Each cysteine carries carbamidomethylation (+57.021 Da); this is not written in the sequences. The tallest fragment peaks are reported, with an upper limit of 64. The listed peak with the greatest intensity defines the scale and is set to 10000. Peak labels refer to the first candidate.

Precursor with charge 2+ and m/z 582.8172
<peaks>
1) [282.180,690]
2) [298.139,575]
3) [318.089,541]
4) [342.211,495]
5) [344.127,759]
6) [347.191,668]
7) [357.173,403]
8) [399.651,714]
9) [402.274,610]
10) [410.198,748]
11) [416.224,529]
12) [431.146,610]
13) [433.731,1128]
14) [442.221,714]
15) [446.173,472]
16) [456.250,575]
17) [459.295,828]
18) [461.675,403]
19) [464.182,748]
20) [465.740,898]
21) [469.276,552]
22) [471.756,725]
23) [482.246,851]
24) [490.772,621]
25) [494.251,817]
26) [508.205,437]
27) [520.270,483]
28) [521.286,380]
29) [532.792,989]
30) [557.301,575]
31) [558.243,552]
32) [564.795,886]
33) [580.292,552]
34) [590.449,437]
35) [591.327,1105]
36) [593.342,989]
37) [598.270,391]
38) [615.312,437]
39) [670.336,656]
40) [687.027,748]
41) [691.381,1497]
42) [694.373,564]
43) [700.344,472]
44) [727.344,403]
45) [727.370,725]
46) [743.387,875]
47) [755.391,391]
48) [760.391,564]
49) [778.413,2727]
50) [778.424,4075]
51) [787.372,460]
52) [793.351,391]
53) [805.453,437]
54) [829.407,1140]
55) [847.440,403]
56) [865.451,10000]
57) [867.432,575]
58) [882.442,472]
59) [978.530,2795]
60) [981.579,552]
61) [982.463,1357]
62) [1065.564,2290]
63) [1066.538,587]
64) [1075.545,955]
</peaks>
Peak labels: 402.274 [y4], 459.295 [y5], 691.381 [y7], 778.413 [y8], 865.451 [y9], 978.530 [y10], 1065.564 [y11], 760.391 [y8-H2O], 847.440 [y9-H2O], 282.180 [b3-H2O], 456.250 [b5-H2O], 557.301 [b6-H2O]
Best match: VSISSTMGVGVK (0.99)
Chemical formula: C49H89N13O17S; Calculated monoisotopic mass: 1163.6220 Da; Precursor mass error: -1.9 ppm; Intensity explained: 39%; Bonds covered: 7 of 11; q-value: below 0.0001; Source protein: Large ribosomal subunit protein uL1 (rplA, Q57CP5); Precursor neutral mass: 1163.620 Da; Order taken from the database: T6-M7, V9-K12

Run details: The sample under study is from Brucella abortus. Proteolytic enzyme: trypsin. Tandem mass spectra were obtained on timsTOF Pro.